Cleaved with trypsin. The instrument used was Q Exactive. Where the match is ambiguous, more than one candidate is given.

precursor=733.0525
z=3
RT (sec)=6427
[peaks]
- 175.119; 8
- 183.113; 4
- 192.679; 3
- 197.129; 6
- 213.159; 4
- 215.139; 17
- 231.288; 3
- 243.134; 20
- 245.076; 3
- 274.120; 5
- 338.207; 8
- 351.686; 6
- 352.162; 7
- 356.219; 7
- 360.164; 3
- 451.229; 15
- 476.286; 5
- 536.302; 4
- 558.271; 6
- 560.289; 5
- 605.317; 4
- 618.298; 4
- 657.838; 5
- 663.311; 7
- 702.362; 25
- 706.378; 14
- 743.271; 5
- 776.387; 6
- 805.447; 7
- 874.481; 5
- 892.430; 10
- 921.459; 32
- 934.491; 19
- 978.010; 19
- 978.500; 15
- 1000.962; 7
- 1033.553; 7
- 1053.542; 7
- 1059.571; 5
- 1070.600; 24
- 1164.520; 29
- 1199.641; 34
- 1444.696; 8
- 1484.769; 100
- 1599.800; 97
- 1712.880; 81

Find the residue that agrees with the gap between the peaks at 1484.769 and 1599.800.
Spacing 115.031 -> aspartate (D), residue mass 115.027.

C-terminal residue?
R, that is, arginine.

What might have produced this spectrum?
{"ELLEIDGLDEPTVEALRER": "99%"}

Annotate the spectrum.
175.12 y1, 1070.60 y9, 1199.64 y10, 657.84 y11++, 1484.77 y13, 1599.80 y14, 1712.88 y15, 921.46 y16++, 978.01 y17++, 243.13 b2, 356.22 b3, 338.21 b3-H2O, 215.14 a2, 245.08 int. DE
Likely co-fragmented peptide: DVHVPDIGSDEVEVTEVMVK [z=3] - 352.16 b3, 451.23 b4, 663.31 b6, 706.38 y6, 805.45 y7, 934.49 y8, 1164.52 b11